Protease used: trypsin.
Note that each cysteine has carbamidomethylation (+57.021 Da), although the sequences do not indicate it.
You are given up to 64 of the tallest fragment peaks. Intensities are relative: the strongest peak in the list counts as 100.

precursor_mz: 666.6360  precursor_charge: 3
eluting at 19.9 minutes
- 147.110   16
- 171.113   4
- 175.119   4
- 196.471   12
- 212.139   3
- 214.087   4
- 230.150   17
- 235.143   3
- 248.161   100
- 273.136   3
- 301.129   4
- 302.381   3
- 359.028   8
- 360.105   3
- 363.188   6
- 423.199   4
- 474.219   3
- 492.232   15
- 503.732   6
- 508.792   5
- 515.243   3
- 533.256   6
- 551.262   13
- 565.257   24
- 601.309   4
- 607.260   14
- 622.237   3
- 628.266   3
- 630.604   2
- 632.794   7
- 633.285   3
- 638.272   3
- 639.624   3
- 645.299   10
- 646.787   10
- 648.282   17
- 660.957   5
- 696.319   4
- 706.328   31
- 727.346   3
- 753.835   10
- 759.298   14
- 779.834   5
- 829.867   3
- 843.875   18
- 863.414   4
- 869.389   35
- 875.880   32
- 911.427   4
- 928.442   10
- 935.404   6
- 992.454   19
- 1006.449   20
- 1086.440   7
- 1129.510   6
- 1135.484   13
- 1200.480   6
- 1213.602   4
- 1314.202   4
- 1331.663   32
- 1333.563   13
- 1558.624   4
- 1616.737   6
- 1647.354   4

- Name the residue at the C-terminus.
  Lysine (K).

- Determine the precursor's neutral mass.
  1996.886 Da, i.e. (m/z − 1.00728) × 3.

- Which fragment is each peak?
  248.16 y2, 363.19 y3, 492.23 y4, 607.26 y5, 706.33 y6, 869.39 y7, 1006.45 y8, 503.73 y8²⁺, 1135.48 y9, 935.40 y15²⁺, 423.20 b3, 551.26 b4, 863.41 b7, 992.45 b8, 1129.51 b9, 565.26 b9²⁺, 646.79 b10²⁺, 696.32 b11²⁺, 753.84 b12²⁺, 875.88 b14²⁺, 230.15 y2-H2O, 474.22 y4-H2O, 779.83 y13-NH3²⁺, 533.26 b4-H2O, 601.31 b5-CH4SO, 648.28 b5-NH3, 638.27 b10-NH3²⁺, 645.30 p-CH4SO³⁺, 660.96 p-NH3³⁺, 273.14 internal HY-CO, 301.13 internal HY, 360.11 internal DED, 727.35 internal PTEHYV

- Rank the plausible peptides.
  KFM(+15.99)QNPTEHYVDEDTK
Reliability: 0.99
Other contenders: none found

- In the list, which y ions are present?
  y2, y3, y4, y5, y6, y7, y8, y9 and y15.

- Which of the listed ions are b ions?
  b3, b4, b7, b8, b9, b10, b11, b12 and b14.

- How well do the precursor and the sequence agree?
  Calc. m/z 666.6352, error +1.3 ppm.

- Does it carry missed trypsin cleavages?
  1, located after K1.